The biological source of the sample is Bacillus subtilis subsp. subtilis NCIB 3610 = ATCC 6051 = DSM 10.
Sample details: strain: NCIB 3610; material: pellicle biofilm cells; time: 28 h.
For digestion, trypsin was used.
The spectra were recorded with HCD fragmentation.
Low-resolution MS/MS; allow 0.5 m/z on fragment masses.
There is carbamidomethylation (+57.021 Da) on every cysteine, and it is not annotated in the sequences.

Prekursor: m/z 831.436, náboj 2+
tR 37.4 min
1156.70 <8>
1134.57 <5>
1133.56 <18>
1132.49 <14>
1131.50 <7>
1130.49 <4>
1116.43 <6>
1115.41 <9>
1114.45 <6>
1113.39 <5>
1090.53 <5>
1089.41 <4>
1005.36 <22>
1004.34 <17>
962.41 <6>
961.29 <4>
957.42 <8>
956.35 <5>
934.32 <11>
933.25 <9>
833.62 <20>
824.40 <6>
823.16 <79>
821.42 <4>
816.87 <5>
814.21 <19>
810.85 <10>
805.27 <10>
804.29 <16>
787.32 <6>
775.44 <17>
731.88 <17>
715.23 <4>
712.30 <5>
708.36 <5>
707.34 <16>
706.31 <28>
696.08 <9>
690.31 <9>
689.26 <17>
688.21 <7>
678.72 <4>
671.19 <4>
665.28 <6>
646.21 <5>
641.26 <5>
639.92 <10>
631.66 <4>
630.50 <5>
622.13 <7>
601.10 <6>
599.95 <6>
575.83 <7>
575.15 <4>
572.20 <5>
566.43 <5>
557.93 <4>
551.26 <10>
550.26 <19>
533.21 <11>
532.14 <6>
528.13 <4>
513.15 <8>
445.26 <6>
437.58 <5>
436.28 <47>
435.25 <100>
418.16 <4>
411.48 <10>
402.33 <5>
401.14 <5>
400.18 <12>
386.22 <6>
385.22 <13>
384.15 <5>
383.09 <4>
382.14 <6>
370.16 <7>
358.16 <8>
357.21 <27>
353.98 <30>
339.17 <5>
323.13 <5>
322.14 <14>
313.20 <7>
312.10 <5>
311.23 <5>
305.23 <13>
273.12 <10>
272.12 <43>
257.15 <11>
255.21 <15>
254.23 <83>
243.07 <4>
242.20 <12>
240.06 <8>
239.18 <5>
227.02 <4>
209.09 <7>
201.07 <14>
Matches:
#1 LSAIQQAEDRDLFR 0.99
PTMs: none; Theoretical neutral mass: 1660.8533 Da; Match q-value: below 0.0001; From protein: Carbamoyl phosphate synthase pyrimidine-specific large chain (pyrAB, P25994); Protein's organism: Bacillus subtilis; Precursor neutral mass: 1660.857 Da; Stretches of unproven order: L1-S2, F13-R14
Peak labels:
b2 201.07
b3-18 254.23
b3 272.12
y2 322.14
a4 357.21
b4 385.22
y3 435.25
b5 513.15
y4-17 533.21
y4 550.26
b6 641.26
y5-17 689.26
y5-17 13C 690.31
y11^2 696.08
y5 706.31
y5 13C 707.34
b7 712.30
y6-17 804.29
y6-17 13C 805.27
y6 821.42
b9 956.35
y9-18 1131.50
y9-17 1132.49